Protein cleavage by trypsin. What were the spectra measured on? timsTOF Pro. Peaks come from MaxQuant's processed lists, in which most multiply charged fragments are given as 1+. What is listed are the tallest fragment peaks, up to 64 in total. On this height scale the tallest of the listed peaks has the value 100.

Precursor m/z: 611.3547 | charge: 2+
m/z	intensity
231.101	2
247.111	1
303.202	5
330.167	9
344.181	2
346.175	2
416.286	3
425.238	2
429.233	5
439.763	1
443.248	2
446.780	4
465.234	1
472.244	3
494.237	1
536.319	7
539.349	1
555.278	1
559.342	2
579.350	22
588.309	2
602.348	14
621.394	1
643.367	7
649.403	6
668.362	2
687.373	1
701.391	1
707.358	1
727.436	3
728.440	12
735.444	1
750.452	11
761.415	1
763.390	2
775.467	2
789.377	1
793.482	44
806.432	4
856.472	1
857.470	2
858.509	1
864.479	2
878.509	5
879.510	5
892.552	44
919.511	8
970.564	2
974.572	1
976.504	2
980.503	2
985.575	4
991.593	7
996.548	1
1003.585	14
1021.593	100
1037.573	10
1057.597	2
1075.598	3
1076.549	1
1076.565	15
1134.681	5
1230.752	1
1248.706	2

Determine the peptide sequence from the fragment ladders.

Precursor (2+) at m/z 611.3547: neutral mass 1220.695 Da.

y-ion series, C-terminus onward, starting at 19.018 (water plus a proton):
y ion 303.202: +284.184 = a gap, perhaps K + R
y ion 416.286: +113.084 = L/I
y ion 579.350: +163.064 = Y
y ion 793.482: +214.132 = a gap, perhaps L/I + T
y ion 892.552: +99.070 = V
y ion 1021.593: +129.041 = E
y ion 1134.681: +113.088 = L/I
Subtract the last y ion from the whole peptide (MH+): 87.02 = S

b series, read from the N-terminus, starting from a proton (1.007):
b ion 330.167: +329.160 = an unread stretch
b ion 429.233: +99.066 = V
b ion 643.367: +214.134 = a gap, perhaps L/I + T
b ion 806.432: +163.065 = Y
b ion 919.511: +113.079 = L/I
b ion 1075.598: +156.087 = a gap, perhaps R, or G + V
Interval from the last b ion to the full peptide (MH+ less H2O): 128.09 = K

From these steps alone: SLEV<214.134>YL<156.087>K. Read L as L or I.

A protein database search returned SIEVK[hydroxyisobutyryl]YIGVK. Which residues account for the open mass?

214.134: K[hydroxyisobutyryl], 214.132 by calculation
156.087: GV, 156.090 by calculation
Its calculated mass is 1220.702 Da, and the precursor gives 1220.695.

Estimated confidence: 0.90
Fragment matches: y_3 at 303.20, b_3 at 330.17, y_4 at 416.29, internal-EVK[hydroxyisobutyryl]-H2O at 425.24, b_4 at 429.23, internal-EVK[hydroxyisobutyryl] at 443.25, y_7^2+ at 446.78, y_5 at 579.35, precursor-H2O^2+ at 602.35, b_5 at 643.37, y_6 at 793.48, b_6 at 806.43, y_7 at 892.55, b_7 at 919.51, y_8-H2O at 1003.59, y_8 at 1021.59, b_9-H2O at 1057.60, b_9 at 1075.60, y_9 at 1134.68